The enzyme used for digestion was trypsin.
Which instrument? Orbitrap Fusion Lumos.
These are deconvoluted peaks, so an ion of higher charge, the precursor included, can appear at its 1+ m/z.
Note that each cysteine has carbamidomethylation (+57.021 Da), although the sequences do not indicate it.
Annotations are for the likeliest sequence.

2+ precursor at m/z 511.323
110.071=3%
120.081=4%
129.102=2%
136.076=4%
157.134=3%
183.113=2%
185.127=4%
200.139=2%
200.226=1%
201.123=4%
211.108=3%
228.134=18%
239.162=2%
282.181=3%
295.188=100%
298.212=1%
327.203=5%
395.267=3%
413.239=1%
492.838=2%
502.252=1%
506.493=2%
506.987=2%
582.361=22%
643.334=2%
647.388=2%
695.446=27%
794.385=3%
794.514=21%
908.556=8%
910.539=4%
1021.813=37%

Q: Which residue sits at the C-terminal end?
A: Arginine, written R.

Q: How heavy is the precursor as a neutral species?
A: It is 1020.631 Da, since (m/z − 1.00728) × 2 gives that value.

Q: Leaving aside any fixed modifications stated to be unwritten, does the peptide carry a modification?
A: The answer is yes: a heavy SILAC label on R9.

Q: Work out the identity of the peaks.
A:
* 185.127 = y1
* 298.212 = y2
* 582.361 = y5
* 695.446 = y6
* 794.514 = y7
* 908.556 = y8
* 228.134 = b2
* 327.203 = b3
* 211.108 = b2-NH3
* 200.139 = a2

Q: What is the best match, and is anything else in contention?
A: {"LNVLANVIR[Label:13C(6)15N(4)]": "99%"}

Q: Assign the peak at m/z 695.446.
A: Peak m/z 695.446 -> y6: the last 6 residues (LANVIR), charge 1+.

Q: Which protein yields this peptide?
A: 2-oxoglutarate dehydrogenase-like, mitochondrial (OGDHL, Q9ULD0), residues 302 to 310; the same sequence is also encoded elsewhere (other genes: 1).

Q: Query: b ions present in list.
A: b2 and b3.

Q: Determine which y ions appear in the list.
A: y1, y2, y5, y6, y7 and y8.